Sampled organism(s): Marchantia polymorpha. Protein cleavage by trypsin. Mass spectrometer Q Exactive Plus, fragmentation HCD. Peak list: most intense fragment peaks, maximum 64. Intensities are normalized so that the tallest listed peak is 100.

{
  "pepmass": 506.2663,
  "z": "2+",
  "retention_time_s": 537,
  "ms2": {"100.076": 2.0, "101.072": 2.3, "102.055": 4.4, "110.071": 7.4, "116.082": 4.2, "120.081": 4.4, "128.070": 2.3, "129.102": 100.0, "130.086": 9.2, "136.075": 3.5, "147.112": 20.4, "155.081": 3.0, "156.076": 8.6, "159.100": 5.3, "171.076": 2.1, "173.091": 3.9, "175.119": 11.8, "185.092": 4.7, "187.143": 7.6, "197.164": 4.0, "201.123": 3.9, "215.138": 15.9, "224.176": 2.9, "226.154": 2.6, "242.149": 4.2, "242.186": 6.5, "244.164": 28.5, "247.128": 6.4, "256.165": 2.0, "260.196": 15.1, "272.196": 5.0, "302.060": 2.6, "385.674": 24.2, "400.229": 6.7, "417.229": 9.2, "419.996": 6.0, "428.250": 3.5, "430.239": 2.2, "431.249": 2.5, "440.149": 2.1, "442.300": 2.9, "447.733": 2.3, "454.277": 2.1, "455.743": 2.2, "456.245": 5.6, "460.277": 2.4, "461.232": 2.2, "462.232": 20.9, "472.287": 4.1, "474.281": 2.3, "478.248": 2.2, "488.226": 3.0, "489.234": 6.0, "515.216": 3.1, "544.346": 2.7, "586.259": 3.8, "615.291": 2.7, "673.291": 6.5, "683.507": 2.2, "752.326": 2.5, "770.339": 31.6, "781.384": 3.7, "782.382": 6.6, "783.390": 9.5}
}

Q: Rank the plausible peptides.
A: KIPSAANSSH
Confidence: confident
Runners-up: none close

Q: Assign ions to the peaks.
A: 156.08 -> y1 +H, 515.22 -> y5, 586.26 -> y6 +A, 673.29 -> y7 +S, 770.34 -> y8 +P, 385.67 -> y8++, 242.19 -> b2 +KI, 752.33 -> y8-H2O, 224.18 -> b2-H2O, 110.07 -> imm. H